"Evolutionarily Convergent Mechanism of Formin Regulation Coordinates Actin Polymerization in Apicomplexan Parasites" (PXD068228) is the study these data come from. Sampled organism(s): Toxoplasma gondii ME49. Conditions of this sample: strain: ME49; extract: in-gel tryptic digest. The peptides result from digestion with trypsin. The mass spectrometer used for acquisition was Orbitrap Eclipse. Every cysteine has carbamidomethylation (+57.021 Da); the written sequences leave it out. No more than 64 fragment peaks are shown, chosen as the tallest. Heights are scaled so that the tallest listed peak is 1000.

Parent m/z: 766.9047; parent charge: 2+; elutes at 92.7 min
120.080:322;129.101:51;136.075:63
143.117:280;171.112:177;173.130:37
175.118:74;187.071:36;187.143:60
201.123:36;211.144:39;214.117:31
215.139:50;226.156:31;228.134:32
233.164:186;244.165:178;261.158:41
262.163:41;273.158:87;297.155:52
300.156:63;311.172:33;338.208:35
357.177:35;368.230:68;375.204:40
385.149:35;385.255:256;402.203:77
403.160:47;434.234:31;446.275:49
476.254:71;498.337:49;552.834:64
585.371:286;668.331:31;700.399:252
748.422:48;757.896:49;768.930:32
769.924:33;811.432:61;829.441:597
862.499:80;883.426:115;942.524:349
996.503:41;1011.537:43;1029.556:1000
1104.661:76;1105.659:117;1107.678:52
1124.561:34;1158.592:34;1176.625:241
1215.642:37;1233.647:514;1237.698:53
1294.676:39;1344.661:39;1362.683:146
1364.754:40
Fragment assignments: 1029.556: y9; 829.441: y7; 1233.647: y11; 942.524: y8; 120.080: immonium F; 585.371: y5; 143.117: a2; 385.255: y3; 700.399: y6; 1176.625: y10; 171.112: b2; 1362.683: y12; 175.118: y1; 368.230: y3-NH3; 300.156: b3; 811.432: y7-H2O; 498.337: y4; 757.896: p-H2O++; 1011.537: y9-H2O; 211.144: int(LP); 1215.642: y11-H2O; 173.130: int(SI-CO); 201.123: int(SI); 187.071: int(EG); 357.177: b4
Top candidate: GLEGFSIEDSLPIR
Assignment confidence: confident
Other candidates: none in contention
Modifications: none; Calculated monoisotopic mass: 1531.7882 Da; Cleavages seen: 11 of 13; From protein: RNA pseudouridine synthase superfamily protein (TGME49_306660, S8EVM2); Location: 3241-3254; Order taken from the database: G1-L2, P12-I13